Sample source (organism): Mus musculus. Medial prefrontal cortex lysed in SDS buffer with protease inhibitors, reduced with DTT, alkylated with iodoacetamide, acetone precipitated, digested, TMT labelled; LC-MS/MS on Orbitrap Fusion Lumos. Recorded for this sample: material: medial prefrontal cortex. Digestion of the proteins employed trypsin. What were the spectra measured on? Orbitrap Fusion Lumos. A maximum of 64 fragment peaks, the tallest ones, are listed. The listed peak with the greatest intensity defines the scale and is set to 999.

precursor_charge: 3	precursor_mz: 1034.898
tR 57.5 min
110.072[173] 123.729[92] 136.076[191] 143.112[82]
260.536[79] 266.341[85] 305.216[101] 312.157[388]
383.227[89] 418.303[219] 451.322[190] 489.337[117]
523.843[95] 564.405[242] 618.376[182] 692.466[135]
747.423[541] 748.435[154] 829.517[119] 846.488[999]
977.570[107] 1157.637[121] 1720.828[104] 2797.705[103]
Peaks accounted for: imm. H (110.072), imm. Y (136.076), tag ion (305.216), int(PVD) (312.157), b1+ (418.303), y1+ (451.322), b2+ (489.337), y2+ (564.405), b3+ (618.376), y3+ (692.466), b4+ (747.423), y4+ (829.517), b5+ (846.488), b8+ (1157.637)
Sequence: [+304.2071]-LAEEVPVDVASYLYTGDFHQLK[+304.2071] 0.90
Molecular formula: C131[13C]14H222N28[15N]4O42
Bonds covered: 10 of 21
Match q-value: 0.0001
Protein: Metabotropic glycine receptor (Gpr158, Q8C419)
Protein's organism: Mus musculus